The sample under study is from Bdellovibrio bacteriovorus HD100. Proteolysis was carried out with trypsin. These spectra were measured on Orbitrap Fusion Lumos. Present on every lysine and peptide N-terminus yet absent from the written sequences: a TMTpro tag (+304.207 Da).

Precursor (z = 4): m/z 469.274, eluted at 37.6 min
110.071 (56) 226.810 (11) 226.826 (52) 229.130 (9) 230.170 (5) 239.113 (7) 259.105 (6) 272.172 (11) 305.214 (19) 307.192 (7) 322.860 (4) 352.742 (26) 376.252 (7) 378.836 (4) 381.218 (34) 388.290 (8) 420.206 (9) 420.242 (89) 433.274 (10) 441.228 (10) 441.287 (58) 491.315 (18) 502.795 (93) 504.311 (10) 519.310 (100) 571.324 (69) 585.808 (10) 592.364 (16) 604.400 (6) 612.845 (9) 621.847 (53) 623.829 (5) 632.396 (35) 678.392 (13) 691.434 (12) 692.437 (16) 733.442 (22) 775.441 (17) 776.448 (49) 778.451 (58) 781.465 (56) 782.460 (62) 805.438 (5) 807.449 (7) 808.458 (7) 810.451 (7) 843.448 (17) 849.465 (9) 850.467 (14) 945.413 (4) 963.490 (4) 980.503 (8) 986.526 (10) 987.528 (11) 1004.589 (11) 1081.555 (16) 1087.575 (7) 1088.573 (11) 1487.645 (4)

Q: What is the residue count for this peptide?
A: It contains 11 residues.

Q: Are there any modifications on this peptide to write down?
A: No, there is none to report.

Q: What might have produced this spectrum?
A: DVITHGQDKPR
Confidence in the match: confident

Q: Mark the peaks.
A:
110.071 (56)[immonium H] 226.810 (11)[?] 226.826 (52)[?] 229.130 (9)[?] 230.170 (5)[?] 239.113 (7)[internal-TH] 259.105 (6)[?] 272.172 (11)[y2] 305.214 (19)[intact tag] 307.192 (7)[?] 322.860 (4)[?] 352.742 (26)[y3^2] 376.252 (7)[?] 378.836 (4)[?] 381.218 (34)[y7^3] 388.290 (8)[?] 420.206 (9)[?] 420.242 (89)[b1] 433.274 (10)[?] 441.228 (10)[?] 441.287 (58)[?] 491.315 (18)[a2] 502.795 (93)[y6^2] 504.311 (10)[?] 519.310 (100)[b2] 571.324 (69)[y7^2] 585.808 (10)[b8^2] 592.364 (16)[?] 604.400 (6)[a3] 612.845 (9)[y8-H2O^2] 621.847 (53)[y8^2] 623.829 (5)[?] 632.396 (35)[b3] 678.392 (13)[y9^2] 691.434 (12)[?] 692.437 (16)[?] 733.442 (22)[b4] 775.441 (17)[?] 776.448 (49)[?] 778.451 (58)[?] 781.465 (56)[?] 782.460 (62)[?] 805.438 (5)[?] 807.449 (7)[?] 808.458 (7)[?] 810.451 (7)[?] 843.448 (17)[?] 849.465 (9)[?] 850.467 (14)[?] 945.413 (4)[?] 963.490 (4)[?] 980.503 (8)[?] 986.526 (10)[?] 987.528 (11)[?] 1004.589 (11)[y6] 1081.555 (16)[?] 1087.575 (7)[?] 1088.573 (11)[?] 1487.645 (4)[?]

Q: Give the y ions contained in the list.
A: y2, y3, y6, y7, y8 and y9.

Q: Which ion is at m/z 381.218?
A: mz=381.218; ion=y7^3; description=the last 7 residues (HGQDKPR), charge 3+

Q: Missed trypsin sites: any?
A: It has none.